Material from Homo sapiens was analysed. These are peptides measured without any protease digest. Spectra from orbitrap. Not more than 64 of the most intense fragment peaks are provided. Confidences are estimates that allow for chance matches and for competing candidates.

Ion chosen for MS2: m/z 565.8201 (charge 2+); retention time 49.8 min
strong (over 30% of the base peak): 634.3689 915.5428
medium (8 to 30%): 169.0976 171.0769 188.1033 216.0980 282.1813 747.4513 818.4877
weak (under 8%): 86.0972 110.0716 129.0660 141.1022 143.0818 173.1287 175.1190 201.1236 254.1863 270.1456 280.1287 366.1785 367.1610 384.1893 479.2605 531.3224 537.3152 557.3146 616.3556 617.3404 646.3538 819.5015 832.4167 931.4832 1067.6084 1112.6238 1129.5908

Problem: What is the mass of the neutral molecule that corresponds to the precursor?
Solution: 1129.626 Da [(m/z − 1.00728) × 2].

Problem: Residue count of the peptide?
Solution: Number of residues: 10.

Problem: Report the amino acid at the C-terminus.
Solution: Arginine (R)

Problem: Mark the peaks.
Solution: 175.12 [y1 +R], 537.32 [y4 +SFK], 634.37 [y5 +P], 747.45 [y6 +I], 818.49 [y7 +A], 915.54 [y8 +P], 216.10 [b2 +NT], 384.19 [b4 +PA], 616.36 [y5-H2O], 617.34 [y5-NH3], 366.18 [b4-H2O], 367.16 [b4-NH3], 479.26 [b5-H2O], 188.10 [a2], 141.10 [internal PA-CO], 169.10 [internal PA], 270.15 [internal TPA], 282.18 [internal PAI], 86.10 [immonium L/I]

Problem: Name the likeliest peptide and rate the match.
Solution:
1. NTPAIPSFKR, 99%

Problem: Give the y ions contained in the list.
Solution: y1, y4, y5, y6, y7 and y8.